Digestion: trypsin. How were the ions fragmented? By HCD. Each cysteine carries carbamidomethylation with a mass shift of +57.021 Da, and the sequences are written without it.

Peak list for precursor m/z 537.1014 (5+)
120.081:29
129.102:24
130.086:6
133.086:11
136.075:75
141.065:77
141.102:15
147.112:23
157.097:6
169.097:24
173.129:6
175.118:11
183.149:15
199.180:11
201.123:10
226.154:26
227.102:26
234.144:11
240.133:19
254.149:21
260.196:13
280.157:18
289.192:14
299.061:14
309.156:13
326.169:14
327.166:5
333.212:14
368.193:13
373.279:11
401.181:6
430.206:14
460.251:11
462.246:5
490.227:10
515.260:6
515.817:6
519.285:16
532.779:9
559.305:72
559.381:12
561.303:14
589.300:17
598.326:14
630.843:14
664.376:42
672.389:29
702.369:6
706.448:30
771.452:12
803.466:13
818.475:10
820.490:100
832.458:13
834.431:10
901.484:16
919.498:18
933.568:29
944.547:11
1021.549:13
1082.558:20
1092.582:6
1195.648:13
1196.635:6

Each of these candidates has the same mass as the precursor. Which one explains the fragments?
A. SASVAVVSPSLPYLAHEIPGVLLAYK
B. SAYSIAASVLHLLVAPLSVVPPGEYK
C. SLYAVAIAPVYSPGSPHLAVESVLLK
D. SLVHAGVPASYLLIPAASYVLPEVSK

SLVHAGVPASYLLIPAASYVLPEVSK, labeled D.

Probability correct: 99%
Annotation: 136.08 imm(Y), 559.31 y5, 664.38 b7, 672.39 y6, 129.10 y1-18, 147.11 y1, 254.15 internal-GVP, 1082.56 b11, 240.13 internal-PAA, 280.16 y5^2, 919.50 b10, 589.30 internal-PAASYV, 901.48 b10-18, 333.21 y3, 326.17 internal-PEV, 630.84 y12^2, 598.33 b12^2, 1195.65 b12, 1021.55 y9, 832.46 b9, 771.45 y7, 460.25 b10^2, 234.14 y2, 490.23 internal-PAASY, 201.12 b2, 532.78 b11-18^2, 1092.58 y10, 130.09 y1-17, 173.13 a2, 327.17 internal-PAAS